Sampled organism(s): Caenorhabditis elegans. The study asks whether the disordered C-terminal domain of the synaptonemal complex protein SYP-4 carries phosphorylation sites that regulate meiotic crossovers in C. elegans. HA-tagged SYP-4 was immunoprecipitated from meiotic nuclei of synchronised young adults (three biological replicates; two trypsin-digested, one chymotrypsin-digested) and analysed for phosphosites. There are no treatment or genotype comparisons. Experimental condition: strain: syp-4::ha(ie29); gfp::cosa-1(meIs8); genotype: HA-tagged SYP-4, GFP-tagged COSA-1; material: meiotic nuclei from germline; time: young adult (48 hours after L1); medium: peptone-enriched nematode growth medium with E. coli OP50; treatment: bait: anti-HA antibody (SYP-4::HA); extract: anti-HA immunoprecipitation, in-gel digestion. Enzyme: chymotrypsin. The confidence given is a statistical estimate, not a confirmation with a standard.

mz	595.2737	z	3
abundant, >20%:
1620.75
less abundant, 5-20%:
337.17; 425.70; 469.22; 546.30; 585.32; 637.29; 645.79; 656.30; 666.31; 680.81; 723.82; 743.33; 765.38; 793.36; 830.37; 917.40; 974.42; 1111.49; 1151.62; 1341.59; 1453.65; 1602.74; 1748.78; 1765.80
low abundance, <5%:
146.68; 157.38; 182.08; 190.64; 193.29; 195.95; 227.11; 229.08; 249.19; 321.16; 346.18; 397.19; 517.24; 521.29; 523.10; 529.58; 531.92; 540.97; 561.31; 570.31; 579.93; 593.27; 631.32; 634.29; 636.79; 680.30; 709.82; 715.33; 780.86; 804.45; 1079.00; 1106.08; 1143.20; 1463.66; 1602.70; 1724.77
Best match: SSRGERHGSSSGSSSRY
Assignment confidence: very strong
Calculated mass: 1782.7993 Da; Cleavages seen: 13 of 16; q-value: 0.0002; Source protein: Hornerin (HRNR, Q86YZ3); Position in protein: 2143-2159; Protein's organism: Homo sapiens; Specificity: one end was not made by the enzyme; Order not fixed by the main ion series: S1-R3, G4-E5
Explained peaks:
y1	182.08
y2-17	321.16
b6(2+)	337.17
b7-17(2+)	397.19
b8-17(2+)	425.70
b9-17(2+)	469.22
b5	517.24
b12(2+)	593.27
y12(2+)	634.29
b13(2+)	636.79
y6	656.30
b14(2+)	680.30
b15(2+)	723.82
y7	743.33
y8	830.37
y9	917.40
y10	974.42
y11	1111.49
b14-18	1341.59
y14	1453.65
b16	1602.74